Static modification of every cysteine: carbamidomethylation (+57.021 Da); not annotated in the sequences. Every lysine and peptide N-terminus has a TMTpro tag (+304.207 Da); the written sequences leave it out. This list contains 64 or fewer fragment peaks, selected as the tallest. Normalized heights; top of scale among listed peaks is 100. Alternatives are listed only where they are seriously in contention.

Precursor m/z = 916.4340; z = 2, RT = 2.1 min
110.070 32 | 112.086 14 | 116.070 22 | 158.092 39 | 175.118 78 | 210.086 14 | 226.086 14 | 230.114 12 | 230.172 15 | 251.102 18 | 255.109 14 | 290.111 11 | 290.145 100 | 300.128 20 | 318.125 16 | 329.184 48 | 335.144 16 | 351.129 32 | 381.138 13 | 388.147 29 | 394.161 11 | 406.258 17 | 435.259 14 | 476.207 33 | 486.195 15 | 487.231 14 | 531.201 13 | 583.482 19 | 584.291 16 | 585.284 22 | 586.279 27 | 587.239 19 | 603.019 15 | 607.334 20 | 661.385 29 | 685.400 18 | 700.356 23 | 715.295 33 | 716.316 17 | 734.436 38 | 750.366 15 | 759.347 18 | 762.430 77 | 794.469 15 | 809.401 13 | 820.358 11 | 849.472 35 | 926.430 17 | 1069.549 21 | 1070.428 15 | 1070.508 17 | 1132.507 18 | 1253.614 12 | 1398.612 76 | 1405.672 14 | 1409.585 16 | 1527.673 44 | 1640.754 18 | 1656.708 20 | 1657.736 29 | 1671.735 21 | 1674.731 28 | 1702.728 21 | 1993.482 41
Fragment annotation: 112.09: imm(R-17), 158.09: y1-17, 175.12: y1, 290.15: y2, 388.15: y3-17, 406.26: a1, 476.21: y4, 587.24: y5-18, 715.30: y6-18, 734.44: a4, 762.43: b4, 849.47: b5, 1070.43: y9, 1398.61: y12, 1657.74: b12
Possible sequences:
* ETNISYSQEADDR: 99%
Modified residues: only the fixed ones | Formula: C69[13C]7H119N19[15N]2O31 | Calculated mass: 1830.8556 Da | Cleavages seen: 6 of 12 | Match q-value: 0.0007 | Protein's organism: Homo sapiens | Precursor neutral mass: 1830.853 Da | Order not fixed by the main ion series: T2-I4, Y6-E9, A10-D11

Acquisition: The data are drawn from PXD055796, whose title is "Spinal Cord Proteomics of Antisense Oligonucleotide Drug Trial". The sample was obtained from Homo sapiens. Urea lysis, LysC/trypsin digestion, HLB desalting, TMT labelling with a pooled internal standard per batch, high-pH reversed-phase offline fractionation, nano C18 180-min gradient, data-dependent HCD MS/MS on Orbitrap Astral. Experimental condition: run type: fraction series; material: spinal cord tissue; extract: high-pH reversed-phase peptide fraction; fraction: 23. Digestion: trypsin. MS2 spectra: HCD, acquired on Orbitrap Astral.